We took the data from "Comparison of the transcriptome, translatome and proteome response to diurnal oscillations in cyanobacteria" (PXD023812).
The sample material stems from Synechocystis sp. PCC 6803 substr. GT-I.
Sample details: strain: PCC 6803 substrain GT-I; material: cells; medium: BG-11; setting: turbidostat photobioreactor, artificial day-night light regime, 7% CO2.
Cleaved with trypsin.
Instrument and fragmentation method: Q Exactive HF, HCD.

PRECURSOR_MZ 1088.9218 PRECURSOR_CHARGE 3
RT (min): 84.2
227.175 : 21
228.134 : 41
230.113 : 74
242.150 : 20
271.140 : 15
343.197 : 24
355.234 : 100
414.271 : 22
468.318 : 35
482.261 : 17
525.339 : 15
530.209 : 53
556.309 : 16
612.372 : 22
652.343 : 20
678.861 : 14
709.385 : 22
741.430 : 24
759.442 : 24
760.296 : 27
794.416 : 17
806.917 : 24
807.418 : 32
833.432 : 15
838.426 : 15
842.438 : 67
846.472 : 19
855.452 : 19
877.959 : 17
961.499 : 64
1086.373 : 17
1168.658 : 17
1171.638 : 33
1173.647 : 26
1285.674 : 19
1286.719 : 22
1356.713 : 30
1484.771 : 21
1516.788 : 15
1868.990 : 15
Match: LLQIGSFSDPLNAQQAALSLQNLGLETVINP - probable
Mods: none
Monoisotopic mass: 3263.7402 Da
Intensity explained: 56%
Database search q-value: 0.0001
Protein: Sll0702 protein (sll0702, P72679)
Location: 100-130
Species: Synechocystis sp.
Observed mass: 3263.744 Da
Order taken from the database: P10-L11, Q15-V28, N30-P31
What each peak is: 227.18 b2; 228.13 int. LN; 230.11 y2; 242.15 int. LQ; 271.14 int. QAA; 343.20 y3; 355.23 b3; 468.32 b4; 525.34 b5; 612.37 b6; 652.34 int. PLNAQQ; 741.43 b7-H2O; 759.44 b7; 846.47 b8; 961.50 b9; 1171.64 b11; 1285.67 b12; 1356.71 b13; 1484.77 b14